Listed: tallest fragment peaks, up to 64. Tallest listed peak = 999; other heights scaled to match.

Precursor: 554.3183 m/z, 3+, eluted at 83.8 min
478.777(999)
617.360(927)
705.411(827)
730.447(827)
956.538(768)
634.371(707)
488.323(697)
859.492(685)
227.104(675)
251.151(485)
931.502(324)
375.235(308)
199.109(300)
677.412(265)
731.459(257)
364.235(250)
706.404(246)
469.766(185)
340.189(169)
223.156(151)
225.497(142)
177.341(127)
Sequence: HLIVGGGAPEIELSLR, 50% or HLIVGGGAPEIELSIR, 50%
Leucine and isoleucine cannot be told apart here.
Assigned peaks (top candidate):
mz,ion
375.235,y_3
488.323,y_4
617.360,y_5
730.447,y_6
859.492,y_7
956.538,y_8
478.777,y_8++
251.151,b_2
364.235,b_3
634.371,b_7
705.411,b_8
931.502,b_10
469.766,y_8-H2O++
223.156,a_2
677.412,a_8
199.109,internal-PE-CO
227.104,internal-PE
340.189,internal-PEI

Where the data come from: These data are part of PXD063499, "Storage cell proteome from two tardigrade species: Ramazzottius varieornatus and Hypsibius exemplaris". The study covers Ramazzottius varieornatus and Hypsibius exemplaris. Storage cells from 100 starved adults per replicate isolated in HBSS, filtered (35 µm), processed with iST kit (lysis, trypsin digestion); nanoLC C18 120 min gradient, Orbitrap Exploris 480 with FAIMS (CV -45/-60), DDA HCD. The sample: material: storage cells; treatment: starved 48 h. Digest: trypsin. MS2 spectra: HCD, acquired on Orbitrap Exploris 480.